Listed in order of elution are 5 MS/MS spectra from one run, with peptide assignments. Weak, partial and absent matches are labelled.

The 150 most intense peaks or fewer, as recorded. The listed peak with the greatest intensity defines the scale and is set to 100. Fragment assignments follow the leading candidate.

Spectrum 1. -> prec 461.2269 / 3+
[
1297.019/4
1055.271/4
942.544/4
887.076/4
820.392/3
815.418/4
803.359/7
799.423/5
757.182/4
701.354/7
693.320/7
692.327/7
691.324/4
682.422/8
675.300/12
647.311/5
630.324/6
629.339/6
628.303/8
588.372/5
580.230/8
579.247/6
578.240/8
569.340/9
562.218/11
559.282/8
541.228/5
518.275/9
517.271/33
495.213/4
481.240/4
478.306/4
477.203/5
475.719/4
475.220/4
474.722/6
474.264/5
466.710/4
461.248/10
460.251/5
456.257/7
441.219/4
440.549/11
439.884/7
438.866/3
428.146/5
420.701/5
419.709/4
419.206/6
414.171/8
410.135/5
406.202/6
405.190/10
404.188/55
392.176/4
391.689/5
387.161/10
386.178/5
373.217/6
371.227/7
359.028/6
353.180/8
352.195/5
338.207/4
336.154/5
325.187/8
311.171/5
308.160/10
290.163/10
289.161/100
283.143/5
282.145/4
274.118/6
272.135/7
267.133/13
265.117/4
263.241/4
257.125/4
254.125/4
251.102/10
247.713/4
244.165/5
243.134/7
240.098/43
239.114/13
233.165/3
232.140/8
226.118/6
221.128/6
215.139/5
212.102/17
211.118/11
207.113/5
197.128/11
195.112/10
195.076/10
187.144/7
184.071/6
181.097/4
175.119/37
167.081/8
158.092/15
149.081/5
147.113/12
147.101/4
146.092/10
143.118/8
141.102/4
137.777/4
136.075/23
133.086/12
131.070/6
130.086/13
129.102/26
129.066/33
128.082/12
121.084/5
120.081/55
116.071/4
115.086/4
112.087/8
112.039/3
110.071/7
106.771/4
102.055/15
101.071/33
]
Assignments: 101.071 = a(1), 102.055 = immonium E, 112.087 = immonium R-NH3, 158.092 = y(1)-NH3, 175.119 = y(1), 232.140 = y(2), 239.114 = b(2)-H2O, 240.098 = b(2)-NH3, 257.125 = b(2), 272.135 = y(3)-NH3, 289.161 = y(3), 290.163 = y(3)+i, 352.195 = b(3)-H2O, 353.180 = b(3)-NH3, 391.689 = y(7)²⁺, 410.135 = y(4)-H2O, 428.146 = y(4), 481.240 = b(4)-H2O, 541.228 = y(5)
Peptide: QQLETLQLDGGR and an aluminium ion in place of three protons (+23.958 Da), position not fixed by the fragments (90%)

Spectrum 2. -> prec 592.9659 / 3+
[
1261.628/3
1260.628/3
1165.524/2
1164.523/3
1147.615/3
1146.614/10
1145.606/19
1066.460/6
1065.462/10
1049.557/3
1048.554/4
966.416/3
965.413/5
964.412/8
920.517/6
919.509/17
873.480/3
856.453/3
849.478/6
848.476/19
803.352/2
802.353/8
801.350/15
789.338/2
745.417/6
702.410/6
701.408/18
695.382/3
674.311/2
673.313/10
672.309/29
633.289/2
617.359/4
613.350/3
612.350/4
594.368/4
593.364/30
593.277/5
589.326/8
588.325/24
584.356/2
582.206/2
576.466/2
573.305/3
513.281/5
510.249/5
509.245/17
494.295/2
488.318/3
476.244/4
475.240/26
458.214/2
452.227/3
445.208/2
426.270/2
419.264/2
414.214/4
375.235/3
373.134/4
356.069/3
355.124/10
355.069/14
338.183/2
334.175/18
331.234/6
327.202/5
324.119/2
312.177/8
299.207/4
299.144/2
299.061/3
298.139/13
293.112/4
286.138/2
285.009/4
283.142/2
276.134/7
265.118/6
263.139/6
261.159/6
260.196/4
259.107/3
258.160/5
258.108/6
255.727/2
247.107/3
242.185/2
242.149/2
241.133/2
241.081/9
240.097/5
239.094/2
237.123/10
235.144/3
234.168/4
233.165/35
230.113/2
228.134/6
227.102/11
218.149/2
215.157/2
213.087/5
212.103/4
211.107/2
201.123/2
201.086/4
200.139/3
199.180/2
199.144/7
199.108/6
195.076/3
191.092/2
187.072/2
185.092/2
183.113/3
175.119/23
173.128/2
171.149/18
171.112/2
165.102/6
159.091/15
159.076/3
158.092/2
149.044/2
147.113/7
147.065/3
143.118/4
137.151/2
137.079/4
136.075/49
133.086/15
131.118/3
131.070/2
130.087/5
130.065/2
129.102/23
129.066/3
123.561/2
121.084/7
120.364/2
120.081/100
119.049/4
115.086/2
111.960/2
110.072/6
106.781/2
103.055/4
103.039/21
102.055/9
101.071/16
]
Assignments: 102.055 = immonium E, 136.075 = immonium Y, 137.079 = immonium Y+i, 158.092 = y(1)-NH3, 159.091 = immonium W, 171.149 = a(2), 175.119 = y(1), 199.144 = b(2), 228.134 = internal GGI, 327.202 = internal VGGI, 338.183 = y(2), 414.214 = internal GGIW, 426.270 = b(5), 452.227 = y(3), 509.245 = y(4), 510.249 = y(4)+i, 584.356 = a(6), 612.350 = b(6), 613.350 = b(6)+i, 672.309 = y(5), 673.313 = y(5)+i, 674.311 = y(5)+2i, 801.350 = y(6), 802.353 = y(6)+i, 803.352 = y(6)+2i, 964.412 = y(7), 965.413 = y(7)+i, 966.416 = y(7)+2i, 1065.462 = y(8), 1066.460 = y(8)+i, 1164.523 = y(9), 1165.524 = y(9)+i
Peptide: VVGGIWVTYEYGNYR as its M+1 isotope (99%)
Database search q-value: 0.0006

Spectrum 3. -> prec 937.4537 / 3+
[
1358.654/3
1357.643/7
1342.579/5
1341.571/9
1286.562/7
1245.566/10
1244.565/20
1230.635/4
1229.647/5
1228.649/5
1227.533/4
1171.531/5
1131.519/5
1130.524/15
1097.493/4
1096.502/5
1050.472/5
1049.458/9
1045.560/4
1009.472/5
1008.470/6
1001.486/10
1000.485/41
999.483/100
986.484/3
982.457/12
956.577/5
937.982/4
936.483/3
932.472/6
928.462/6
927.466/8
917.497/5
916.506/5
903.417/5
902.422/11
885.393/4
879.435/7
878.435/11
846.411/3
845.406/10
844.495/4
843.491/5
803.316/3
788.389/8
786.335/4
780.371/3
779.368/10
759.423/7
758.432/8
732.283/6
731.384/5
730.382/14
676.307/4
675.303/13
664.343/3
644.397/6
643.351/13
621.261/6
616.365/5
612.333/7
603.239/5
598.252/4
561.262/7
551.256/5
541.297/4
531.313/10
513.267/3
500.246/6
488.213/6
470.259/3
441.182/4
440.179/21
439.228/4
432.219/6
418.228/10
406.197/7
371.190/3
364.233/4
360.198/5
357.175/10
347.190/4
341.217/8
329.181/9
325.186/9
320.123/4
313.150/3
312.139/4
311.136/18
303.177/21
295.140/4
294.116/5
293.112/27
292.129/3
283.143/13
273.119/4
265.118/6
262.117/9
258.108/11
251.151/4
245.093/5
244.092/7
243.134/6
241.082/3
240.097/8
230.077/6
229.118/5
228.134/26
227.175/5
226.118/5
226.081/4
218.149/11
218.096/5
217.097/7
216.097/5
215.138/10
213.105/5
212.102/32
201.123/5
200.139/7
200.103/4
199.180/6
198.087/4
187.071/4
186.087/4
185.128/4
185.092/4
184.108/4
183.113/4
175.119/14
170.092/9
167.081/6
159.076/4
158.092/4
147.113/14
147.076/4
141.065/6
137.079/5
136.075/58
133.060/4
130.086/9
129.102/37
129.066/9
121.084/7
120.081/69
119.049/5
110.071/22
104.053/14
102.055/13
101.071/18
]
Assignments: 101.071 = immonium Q, 102.055 = immonium E, 136.075 = immonium Y, 137.079 = immonium Y+i, 158.092 = y(1)-NH3, 175.119 = y(1), 201.123 = a(2), 229.118 = b(2), 329.181 = a(3), 357.175 = b(3), 360.198 = y(3), 470.259 = b(4), 541.297 = b(5), 612.333 = b(6), 643.351 = y(6), 730.382 = y(7), 731.384 = y(7)+i, 845.406 = y(8), 846.411 = y(8)+i, 1008.470 = y(9), 1009.472 = y(9)+i, 1171.531 = y(10), 1286.562 = y(11)
Peptide: VEQIAAIAQELN[+0.9840]ELDYYDSPSVNAR as its M+1 isotope (65%); alternatively VEQIAAIAQ[+0.9840]ELNELDYYDSPSVNAR as its M+1 isotope (20%); alternatively something else (15%)

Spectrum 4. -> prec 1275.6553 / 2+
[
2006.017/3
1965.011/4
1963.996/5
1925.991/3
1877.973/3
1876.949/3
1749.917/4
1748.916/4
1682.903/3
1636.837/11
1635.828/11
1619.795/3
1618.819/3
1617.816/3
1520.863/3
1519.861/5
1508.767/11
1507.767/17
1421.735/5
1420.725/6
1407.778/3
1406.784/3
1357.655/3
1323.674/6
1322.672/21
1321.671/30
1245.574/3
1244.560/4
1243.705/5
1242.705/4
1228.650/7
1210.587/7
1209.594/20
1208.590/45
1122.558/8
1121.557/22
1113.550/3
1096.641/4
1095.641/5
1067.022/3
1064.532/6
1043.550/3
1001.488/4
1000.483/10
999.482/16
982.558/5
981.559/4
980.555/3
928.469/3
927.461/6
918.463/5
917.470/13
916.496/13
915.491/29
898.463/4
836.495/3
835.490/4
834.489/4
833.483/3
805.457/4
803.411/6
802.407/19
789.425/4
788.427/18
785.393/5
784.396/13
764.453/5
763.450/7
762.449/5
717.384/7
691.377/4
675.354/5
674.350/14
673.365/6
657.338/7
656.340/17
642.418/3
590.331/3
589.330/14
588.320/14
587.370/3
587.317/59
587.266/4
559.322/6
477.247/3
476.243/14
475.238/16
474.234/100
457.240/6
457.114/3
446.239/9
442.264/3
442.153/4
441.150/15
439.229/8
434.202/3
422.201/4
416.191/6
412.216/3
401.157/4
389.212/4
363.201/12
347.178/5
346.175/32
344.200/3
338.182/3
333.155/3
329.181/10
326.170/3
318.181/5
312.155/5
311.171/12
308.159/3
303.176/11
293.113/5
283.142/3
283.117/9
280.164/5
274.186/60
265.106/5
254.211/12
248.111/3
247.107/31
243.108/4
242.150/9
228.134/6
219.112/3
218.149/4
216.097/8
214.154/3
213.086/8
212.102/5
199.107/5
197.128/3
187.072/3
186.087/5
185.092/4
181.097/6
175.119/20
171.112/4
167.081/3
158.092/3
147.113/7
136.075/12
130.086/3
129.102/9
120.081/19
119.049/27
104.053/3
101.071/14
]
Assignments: 101.071 = immonium Q, 120.081 = immonium F, 136.075 = immonium Y, 158.092 = y(1)-NH3, 175.119 = y(1), 214.154 = internal QL-CO, 216.097 = internal SQ, 219.112 = a(2), 228.134 = internal VQ, 242.150 = internal QL, 247.107 = b(2), 248.111 = b(2)+i, 274.186 = y(2), 311.171 = internal QLS-H2O, 318.181 = a(3), 329.181 = internal QLS, 346.175 = b(3), 347.178 = b(3)+i, 389.212 = y(3), 442.264 = internal LSQI, 446.239 = a(4), 457.240 = internal QLSQ, 474.234 = b(4), 475.238 = b(4)+i, 559.322 = a(5), 587.317 = b(5), 588.320 = b(5)+i, 589.330 = y(5), 590.331 = y(5)+i, 656.340 = b(6)-H2O, 657.338 = b(6)-H2O+i, 674.350 = b(6), 675.354 = b(6)+i, 717.384 = y(6), 784.396 = b(7)-H2O, 785.393 = b(7)-H2O+i, 788.427 = y(7), 789.425 = y(7)+i, 802.407 = b(7), 803.411 = b(7)+i, 898.463 = b(8)-NH3, 915.491 = b(8), 916.496 = b(8)+i, 917.470 = y(8), 1043.550 = b(9), 1064.532 = y(9), 1113.550 = b(10)-NH3, 1121.557 = y(10), 1122.558 = y(10)+i, 1208.590 = y(11), 1209.594 = y(11)+i, 1210.587 = y(11)+2i, 1321.671 = y(12), 1322.672 = y(12)+i, 1323.674 = y(12)+2i, 1420.725 = y(13), 1421.735 = y(13)+i, 1507.767 = y(14), 1508.767 = y(14)+i, 1617.816 = y(15)-H2O, 1618.819 = y(15)-NH3, 1635.828 = y(15), 1636.837 = y(15)+i, 1748.916 = y(16), 1749.917 = y(16)+i, 1963.996 = y(18), 1965.011 = y(18)+i
Peptide: [+26.0157]-YGVQLSQIQSVISGFEAQLSDVR (90%)
Mass error: -6.5 ppm | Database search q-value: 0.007

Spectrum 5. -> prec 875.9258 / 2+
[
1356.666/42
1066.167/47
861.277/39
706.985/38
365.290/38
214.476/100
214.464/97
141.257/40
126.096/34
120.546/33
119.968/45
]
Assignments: nothing assigned
Peptide: no confident match

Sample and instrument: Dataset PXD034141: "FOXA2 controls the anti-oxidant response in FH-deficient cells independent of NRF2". Sample organism: Mus musculus. Experimental condition: strain: Fh1fl/fl cell line; material: cells; genotype: wild type (Fh1 floxed); time: 48 hours culture; extract: RIME immunoprecipitation, on-bead tryptic digest. Peptides were generated by digestion with trypsin. Recorded with HCD fragmentation (instrument: Q Exactive HF).